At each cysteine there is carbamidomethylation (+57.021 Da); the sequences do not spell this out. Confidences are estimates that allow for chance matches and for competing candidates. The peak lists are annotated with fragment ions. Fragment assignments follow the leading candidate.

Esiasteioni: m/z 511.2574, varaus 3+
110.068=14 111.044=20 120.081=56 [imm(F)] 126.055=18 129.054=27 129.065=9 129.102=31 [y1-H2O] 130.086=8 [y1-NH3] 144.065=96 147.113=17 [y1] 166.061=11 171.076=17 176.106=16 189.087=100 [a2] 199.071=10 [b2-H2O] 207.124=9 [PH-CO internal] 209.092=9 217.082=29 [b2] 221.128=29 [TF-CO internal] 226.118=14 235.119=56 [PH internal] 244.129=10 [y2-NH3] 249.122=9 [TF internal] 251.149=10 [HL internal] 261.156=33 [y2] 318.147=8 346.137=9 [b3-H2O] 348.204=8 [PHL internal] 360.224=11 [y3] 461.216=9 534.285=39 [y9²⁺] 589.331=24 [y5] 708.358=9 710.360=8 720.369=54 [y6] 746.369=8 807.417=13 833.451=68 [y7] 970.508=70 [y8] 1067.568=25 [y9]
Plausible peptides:
  DTFTPHLMTQVNK: 99%
Elemental formula: C67H106N18O21S; Theoretical neutral mass: 1530.7501 Da; Precursor error: +0.2 ppm; Intensity explained: 70%; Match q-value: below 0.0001; Precursor neutral mass: 1530.750 Da

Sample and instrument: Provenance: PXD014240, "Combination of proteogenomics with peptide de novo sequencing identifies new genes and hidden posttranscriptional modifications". The sample is from Sordaria macrospora. Proteolysis was carried out with trypsin.